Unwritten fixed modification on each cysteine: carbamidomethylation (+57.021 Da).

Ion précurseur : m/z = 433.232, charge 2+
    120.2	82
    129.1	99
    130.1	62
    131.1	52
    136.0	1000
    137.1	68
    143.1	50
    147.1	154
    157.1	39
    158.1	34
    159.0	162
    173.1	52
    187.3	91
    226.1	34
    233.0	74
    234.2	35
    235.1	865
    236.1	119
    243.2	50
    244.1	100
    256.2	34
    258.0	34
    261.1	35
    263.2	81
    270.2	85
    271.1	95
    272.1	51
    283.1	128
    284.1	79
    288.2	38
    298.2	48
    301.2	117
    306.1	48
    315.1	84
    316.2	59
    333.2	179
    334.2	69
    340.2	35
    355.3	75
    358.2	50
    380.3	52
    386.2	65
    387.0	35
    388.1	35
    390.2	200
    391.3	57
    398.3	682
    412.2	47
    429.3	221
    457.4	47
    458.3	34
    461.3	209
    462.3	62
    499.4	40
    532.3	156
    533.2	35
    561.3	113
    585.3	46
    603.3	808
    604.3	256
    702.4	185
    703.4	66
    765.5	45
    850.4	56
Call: YVAAAGWK
ID confidence: high
Theoretical neutral mass: 864.4494 Da
Share of listed intensity explained: 46%
Bonds covered: 7 of 7
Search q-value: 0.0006
Order not shown by the fragments: none
Annotation:
    120.2	82 unassigned
    129.1	99 y1-H2O
    130.1	62 unassigned
    131.1	52 unassigned
    136.0	1000 unassigned
    137.1	68 unassigned
    143.1	50 unassigned
    147.1	154 y1
    157.1	39 unassigned
    158.1	34 unassigned
    159.0	162 imm W
    173.1	52 unassigned
    187.3	91 unassigned
    226.1	34 unassigned
    233.0	74 unassigned
    234.2	35 unassigned
    235.1	865 a2
    236.1	119 unassigned
    243.2	50 unassigned
    244.1	100 unassigned
    256.2	34 unassigned
    258.0	34 unassigned
    261.1	35 unassigned
    263.2	81 b2
    270.2	85 unassigned
    271.1	95 unassigned
    272.1	51 unassigned
    283.1	128 unassigned
    284.1	79 unassigned
    288.2	38 unassigned
    298.2	48 unassigned
    301.2	117 unassigned
    306.1	48 unassigned
    315.1	84 y2-H2O
    316.2	59 unassigned
    333.2	179 y2
    334.2	69 b3
    340.2	35 unassigned
    355.3	75 unassigned
    358.2	50 unassigned
    380.3	52 unassigned
    386.2	65 unassigned
    387.0	35 unassigned
    388.1	35 unassigned
    390.2	200 y3
    391.3	57 y3 isotope
    398.3	682 unassigned
    412.2	47 unassigned
    429.3	221 unassigned
    457.4	47 unassigned
    458.3	34 unassigned
    461.3	209 y4
    462.3	62 y4 isotope
    499.4	40 unassigned
    532.3	156 y5
    533.2	35 unassigned
    561.3	113 unassigned
    585.3	46 y6-H2O
    603.3	808 y6
    604.3	256 y6 isotope
    702.4	185 y7
    703.4	66 y7 isotope
    765.5	45 unassigned
    850.4	56 unassigned

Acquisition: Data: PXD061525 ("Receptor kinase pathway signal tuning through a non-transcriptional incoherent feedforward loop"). Source species: Arabidopsis thaliana. Sample details: treatment: CLE45 peptide; material: roots; dose: 20 nM; time: 3 h treatment; extract: anti-GFP immunoprecipitate, gel lane 15-250 kDa. The digesting enzyme was trypsin. Run on Orbitrap Fusion. MS2 resolution: low (0.5 m/z tolerance).